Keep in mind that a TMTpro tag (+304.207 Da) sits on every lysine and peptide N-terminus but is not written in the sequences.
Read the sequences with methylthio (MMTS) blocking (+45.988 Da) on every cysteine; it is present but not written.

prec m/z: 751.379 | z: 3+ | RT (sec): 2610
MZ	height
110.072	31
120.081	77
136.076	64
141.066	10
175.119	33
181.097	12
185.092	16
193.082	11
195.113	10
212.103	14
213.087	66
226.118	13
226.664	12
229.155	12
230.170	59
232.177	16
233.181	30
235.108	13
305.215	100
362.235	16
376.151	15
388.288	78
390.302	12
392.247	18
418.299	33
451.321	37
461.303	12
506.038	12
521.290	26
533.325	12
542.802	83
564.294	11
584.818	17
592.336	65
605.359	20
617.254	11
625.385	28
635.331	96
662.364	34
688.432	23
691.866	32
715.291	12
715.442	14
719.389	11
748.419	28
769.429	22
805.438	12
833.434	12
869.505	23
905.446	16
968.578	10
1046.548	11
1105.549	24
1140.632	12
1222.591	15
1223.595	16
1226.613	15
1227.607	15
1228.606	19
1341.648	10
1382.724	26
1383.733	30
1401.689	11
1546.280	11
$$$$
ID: SENLGQGDKPDYFSS [confident]
Matched intensity: 31%; Backbone bonds with an ion: 8 of 14; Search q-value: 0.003; Measured neutral mass: 2251.115 Da; Specificity: one end was not made by the enzyme
Assigned peaks: 120.081 immonium F, 136.076 immonium Y, 193.082 y2, 305.215 whole tag, 376.151 internal PDY, 392.247 b1, 521.290 b2, 605.359 internal GDK, 635.331 b3, 715.291 y6, 748.419 b4, 769.429 b9 2+, 805.438 b5, 1105.549 b8

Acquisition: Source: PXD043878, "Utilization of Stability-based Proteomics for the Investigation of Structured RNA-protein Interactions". In terms of species, the sample is from Homo sapiens. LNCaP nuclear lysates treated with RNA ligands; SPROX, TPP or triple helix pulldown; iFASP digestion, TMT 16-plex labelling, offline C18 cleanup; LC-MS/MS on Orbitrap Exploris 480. The protease used was trypsin. Tandem mass spectra were obtained on Orbitrap Exploris 480 by means of HCD fragmentation.